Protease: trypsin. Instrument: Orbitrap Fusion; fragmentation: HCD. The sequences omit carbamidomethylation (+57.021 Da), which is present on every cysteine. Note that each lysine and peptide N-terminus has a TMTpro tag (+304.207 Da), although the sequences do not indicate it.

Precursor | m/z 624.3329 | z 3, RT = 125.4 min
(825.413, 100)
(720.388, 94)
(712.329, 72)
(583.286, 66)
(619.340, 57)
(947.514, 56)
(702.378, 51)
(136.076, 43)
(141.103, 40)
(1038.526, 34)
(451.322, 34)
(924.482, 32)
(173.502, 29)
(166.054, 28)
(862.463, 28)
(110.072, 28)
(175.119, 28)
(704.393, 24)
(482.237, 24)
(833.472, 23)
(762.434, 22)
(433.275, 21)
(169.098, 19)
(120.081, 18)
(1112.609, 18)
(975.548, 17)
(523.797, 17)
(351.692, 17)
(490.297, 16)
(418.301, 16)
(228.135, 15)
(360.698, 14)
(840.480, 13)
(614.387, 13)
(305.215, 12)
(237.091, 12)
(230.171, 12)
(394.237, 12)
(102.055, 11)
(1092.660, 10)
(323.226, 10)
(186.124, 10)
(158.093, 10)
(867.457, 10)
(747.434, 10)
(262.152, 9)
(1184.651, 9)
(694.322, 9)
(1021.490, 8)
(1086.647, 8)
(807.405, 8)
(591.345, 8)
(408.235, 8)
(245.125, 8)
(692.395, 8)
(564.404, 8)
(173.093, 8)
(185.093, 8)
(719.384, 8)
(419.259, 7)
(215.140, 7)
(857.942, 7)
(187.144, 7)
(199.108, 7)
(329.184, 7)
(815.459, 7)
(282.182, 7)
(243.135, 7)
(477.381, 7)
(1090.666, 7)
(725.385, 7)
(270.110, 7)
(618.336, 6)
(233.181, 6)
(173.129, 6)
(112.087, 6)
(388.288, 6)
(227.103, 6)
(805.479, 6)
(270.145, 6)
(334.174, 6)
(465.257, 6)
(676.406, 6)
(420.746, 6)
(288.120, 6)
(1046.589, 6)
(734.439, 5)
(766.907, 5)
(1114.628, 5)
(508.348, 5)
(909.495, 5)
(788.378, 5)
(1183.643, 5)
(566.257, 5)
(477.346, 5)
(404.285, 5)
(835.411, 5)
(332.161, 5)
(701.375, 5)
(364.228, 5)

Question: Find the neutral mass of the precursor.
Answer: 1869.977 Da [(m/z − 1.00728) × 3].

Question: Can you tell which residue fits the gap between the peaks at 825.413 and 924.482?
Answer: The two peaks differ by 99.069; this matches valine (V), residue mass 99.068.

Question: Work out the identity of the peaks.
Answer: 175.119 y1+, 262.152 y2+, 482.237 y4+, 583.286 y5+, 712.329 y6+, 825.413 y7+, 924.482 y8+, 1038.526 y9+, 433.275 b1+, 490.297 b2+, 619.340 b3+, 720.388 b4+, 833.472 b5+, 947.514 b6+, 1046.589 b7+, 158.093 y1-NH3+, 245.125 y2-NH3+, 566.257 y5-NH3+, 694.322 y6-H2O+, 807.405 y7-H2O+, 1021.490 y9-NH3+, 702.378 b4-H2O+, 815.459 b5-H2O+, 591.345 a3+, 692.395 a4+, 805.479 a5+, 618.336 precursor-H2O+++, 187.144 internal TL-CO, 215.140 internal TL, 228.135 internal LN, 243.135 internal LE, 270.110 internal GET-H2O, 288.120 internal GET, 329.184 internal TLN, 102.055 imm E, 112.087 imm R-NH3, 136.076 imm Y, 305.215 tag ion

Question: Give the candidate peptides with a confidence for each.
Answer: QGETLNVLETGYSR (prob. 0.99)

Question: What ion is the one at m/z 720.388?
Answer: The peak at m/z 720.388 is b4+: the first 4 residues (QGET), charge 1+.

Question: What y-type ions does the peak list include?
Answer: y1, y2, y4, y5, y6, y7, y8 and y9.

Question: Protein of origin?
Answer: Extracellular matrix protein 1 (Ecm1, Q61508), residues 225 to 238 (not unique: other genes encoding it, 2).